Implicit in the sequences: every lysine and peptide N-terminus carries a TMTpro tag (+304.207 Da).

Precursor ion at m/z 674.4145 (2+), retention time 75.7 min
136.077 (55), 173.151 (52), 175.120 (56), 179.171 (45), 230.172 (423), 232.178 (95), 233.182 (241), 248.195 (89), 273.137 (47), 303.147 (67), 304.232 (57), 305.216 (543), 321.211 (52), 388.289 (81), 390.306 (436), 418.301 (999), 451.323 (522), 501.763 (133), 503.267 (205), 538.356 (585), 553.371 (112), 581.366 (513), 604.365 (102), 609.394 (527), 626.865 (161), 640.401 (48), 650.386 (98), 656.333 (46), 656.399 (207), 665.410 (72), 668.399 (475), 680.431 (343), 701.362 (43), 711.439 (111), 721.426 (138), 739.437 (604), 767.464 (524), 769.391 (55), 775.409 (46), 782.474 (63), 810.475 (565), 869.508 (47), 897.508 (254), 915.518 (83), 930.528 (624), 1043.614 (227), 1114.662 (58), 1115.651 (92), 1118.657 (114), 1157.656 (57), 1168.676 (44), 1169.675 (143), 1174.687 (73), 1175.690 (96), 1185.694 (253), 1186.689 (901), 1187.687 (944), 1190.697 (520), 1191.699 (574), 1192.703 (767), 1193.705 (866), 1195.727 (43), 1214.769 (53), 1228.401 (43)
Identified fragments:
- y1, 451.32
- y3, 609.39
- y4, 680.43
- y5, 767.46
- y6, 930.53
- b1, 418.30
- b2, 581.37
- b3, 668.40
- b4, 739.44
- b6, 897.51
- b3-H2O, 650.39
- b4-H2O, 721.43
- a1, 390.31
- a2, 553.37
- a3, 640.40
- a4, 711.44
- a6, 869.51
- p-H2O²⁺, 665.41
- imm. Y, 136.08
- tag ion, 305.22
Proposed peptides: {"IYSASAK": 0.60, "IYSAASK": 0.40}
Precursor neutral mass: 1346.814 Da

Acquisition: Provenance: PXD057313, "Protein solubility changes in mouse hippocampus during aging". The sample under study is from Mus musculus. Experimental condition: run type: fraction series; material: hippocampus; fraction: 15. Enzyme used for proteolysis: trypsin. Spectra were acquired by HCD fragmentation; the instrument was Orbitrap Exploris 480.